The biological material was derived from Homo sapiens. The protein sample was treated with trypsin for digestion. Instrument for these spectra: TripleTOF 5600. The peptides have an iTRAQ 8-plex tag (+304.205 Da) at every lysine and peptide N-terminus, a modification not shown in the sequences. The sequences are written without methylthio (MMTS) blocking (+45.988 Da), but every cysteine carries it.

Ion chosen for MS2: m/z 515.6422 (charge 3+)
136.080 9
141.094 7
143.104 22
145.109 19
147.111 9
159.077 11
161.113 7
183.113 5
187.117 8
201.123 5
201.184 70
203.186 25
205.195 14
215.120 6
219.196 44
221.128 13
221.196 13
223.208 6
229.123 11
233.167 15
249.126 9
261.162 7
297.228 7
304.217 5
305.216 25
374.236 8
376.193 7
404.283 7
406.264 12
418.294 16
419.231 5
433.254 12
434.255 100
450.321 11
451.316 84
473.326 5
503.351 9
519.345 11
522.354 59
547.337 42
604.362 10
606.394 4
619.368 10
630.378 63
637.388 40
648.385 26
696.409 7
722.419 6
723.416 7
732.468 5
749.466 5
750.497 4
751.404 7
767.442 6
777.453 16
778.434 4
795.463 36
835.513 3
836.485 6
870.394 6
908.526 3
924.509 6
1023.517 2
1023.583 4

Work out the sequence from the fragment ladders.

Precursor m/z 515.6422 at 3+ works out to 1543.905 Da neutral mass.

y ions, from the C-terminus, starting at water plus a proton (19.018):
y1 451.316: +432.298 = K(+304.21)
y2 522.354: +71.038 = A
y3 637.388: +115.034 = D
Last y ion to MH+: 907.52 = an unassigned stretch

b ladder, read from the N-terminal end, beginning with a proton (1.007):
b1 434.255: +433.248 = E with the terminal +304.21
b2 547.337: +113.082 = L/I
b3 648.385: +101.048 = T
b4 795.463: +147.078 = F

From b 795.463, y 637.388 and the neutral mass: 113.07 = L/I

The match is EITFLDAK (calculated mass 1543.907 Da). The ladders do not distinguish L from I.

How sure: 99%
Assigned peaks:
434.255: b(1)
451.316: y(1)
630.378: b(3)-H2O
522.354: y(2)
547.337: b(2)
637.388: y(3)
795.463: b(4)
648.385: b(3)
777.453: b(4)-H2O
406.264: a(1)
519.345: a(2)
619.368: y(3)-H2O
908.526: b(5)